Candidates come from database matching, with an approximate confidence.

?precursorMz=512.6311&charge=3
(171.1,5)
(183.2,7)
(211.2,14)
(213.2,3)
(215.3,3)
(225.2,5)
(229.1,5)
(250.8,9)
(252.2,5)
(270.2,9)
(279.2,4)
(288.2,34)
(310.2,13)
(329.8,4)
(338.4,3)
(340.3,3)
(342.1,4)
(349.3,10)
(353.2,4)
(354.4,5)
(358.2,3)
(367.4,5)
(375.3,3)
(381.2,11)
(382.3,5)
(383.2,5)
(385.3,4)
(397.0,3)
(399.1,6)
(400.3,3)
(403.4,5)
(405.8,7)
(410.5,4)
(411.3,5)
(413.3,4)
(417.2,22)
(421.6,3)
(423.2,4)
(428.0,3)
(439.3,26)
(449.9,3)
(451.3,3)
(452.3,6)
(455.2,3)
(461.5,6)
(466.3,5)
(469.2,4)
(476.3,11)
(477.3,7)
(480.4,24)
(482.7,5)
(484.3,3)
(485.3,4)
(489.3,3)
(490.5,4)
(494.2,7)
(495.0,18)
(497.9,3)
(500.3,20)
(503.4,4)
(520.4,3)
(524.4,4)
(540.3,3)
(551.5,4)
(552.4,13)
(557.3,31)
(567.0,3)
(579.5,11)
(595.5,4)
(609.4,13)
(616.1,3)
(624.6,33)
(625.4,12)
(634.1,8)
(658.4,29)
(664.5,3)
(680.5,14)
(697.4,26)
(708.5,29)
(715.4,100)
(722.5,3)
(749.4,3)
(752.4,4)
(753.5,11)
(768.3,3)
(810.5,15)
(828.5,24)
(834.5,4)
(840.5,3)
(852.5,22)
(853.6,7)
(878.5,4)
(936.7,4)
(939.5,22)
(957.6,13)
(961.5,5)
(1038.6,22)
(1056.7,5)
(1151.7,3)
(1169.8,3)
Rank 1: LGVPLVEIGTGPDIR
ID confidence: 99%
Chemical formula: C69H118N18O21
Monoisotopic mass: 1534.8719 Da
Share of listed intensity explained: 53%
Bonds covered: 11 of 14
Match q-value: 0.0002
Measured neutral mass: 1534.871 Da
Stretches of unproven order: L1-G2, P12-D13, I14-R15
Ions assigned: 288.2 y2 | 500.3 y4 | 250.8 y4²⁺ | 557.3 y5 | 658.4 y6 | 715.4 y7 | 358.2 y7²⁺ | 828.5 y8 | 957.6 y9 | 1056.7 y10 | 1169.8 y11 | 634.1 y12²⁺ | 171.1 b2 | 270.2 b3 | 367.4 b4 | 480.4 b5 | 579.5 b6 | 708.5 b7 | 878.5 b9 | 624.6 b13²⁺ | 540.3 y5-NH3 | 697.4 y7-H2O | 810.5 y8-H2O | 939.5 y9-H2O | 1038.6 y10-H2O | 252.2 b3-H2O | 349.3 y7-H2O²⁺ or b4-H2O

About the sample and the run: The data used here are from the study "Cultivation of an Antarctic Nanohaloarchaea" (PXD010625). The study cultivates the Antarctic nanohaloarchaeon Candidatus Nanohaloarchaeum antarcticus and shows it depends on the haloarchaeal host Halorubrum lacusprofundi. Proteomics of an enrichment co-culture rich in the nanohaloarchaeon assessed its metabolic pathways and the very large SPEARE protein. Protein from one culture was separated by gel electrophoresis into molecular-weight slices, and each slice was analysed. Sample details: run type: fraction series; organism: Candidatus Nanohaloarchaeum antarcticus with Halorubrum lacusprofundi (enrichment co-culture); material: cells (whole cell protein extract); extract: SDS-PAGE gel slice, in-gel trypsin digest; fraction: gel slice 95-175 kDa. For digestion, trypsin was used. MS/MS acquired on Orbitrap Fusion Lumos. MS2 resolution: low (0.5 m/z tolerance).